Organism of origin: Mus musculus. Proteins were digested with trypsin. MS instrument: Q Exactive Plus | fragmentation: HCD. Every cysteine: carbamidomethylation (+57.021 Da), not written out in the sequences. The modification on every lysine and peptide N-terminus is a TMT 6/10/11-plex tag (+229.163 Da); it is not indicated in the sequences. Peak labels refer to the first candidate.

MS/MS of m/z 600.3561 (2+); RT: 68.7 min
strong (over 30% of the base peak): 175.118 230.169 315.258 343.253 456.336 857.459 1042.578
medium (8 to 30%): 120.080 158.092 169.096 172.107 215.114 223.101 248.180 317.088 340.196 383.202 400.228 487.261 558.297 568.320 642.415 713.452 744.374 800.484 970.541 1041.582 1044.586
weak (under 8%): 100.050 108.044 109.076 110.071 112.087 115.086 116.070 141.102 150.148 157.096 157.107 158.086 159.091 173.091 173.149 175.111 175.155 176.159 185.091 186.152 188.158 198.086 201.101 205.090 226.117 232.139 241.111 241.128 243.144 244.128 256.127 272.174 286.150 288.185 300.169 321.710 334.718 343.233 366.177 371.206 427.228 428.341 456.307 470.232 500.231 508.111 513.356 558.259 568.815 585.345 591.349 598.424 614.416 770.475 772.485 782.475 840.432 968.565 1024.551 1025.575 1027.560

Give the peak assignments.
175.118 y1 +R | 232.139 y2 +G | 400.228 y4 +PA | 487.261 y5 +S | 558.297 y6 +A | 744.374 y7 +W | 857.459 y8 +L | 343.253 b1 +L | 456.336 b2 +L | 642.415 b3 +W | 713.452 b4 +A | 800.484 b5 +S | 968.565 b7 +PA | 157.107 y1-H2O | 158.092 y1-NH3 | 215.114 y2-NH3 | 286.150 y3-NH3 | 383.202 y4-NH3 | 470.232 y5-NH3 | 840.432 y8-NH3 | 782.475 b5-H2O | 315.258 a1 | 428.341 a2 | 614.416 a3 | 772.485 a5 | 591.349 precursor-H2O^2+ | 141.102 internal-PA-CO | 157.096 internal-SP-CO | 169.096 internal-PA | 185.091 internal-SP | 226.117 internal-PAG | 256.127 internal-ASP | 272.174 internal-LW-CO | 300.169 internal-LW | 371.206 internal-LWA | 112.087 R-NH3 immonium | 159.091 W immonium | 230.169 whole tag

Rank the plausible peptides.
LLWASPAGR
Match confidence: very strong
Close rivals: none

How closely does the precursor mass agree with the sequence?
From the calculated m/z, 600.3585, an error of -4.1 ppm follows.

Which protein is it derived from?
Protein tyrosine phosphatase receptor type C-associated protein (Ptprcap, Q64697), residues 81 to 89.

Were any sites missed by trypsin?
No, none.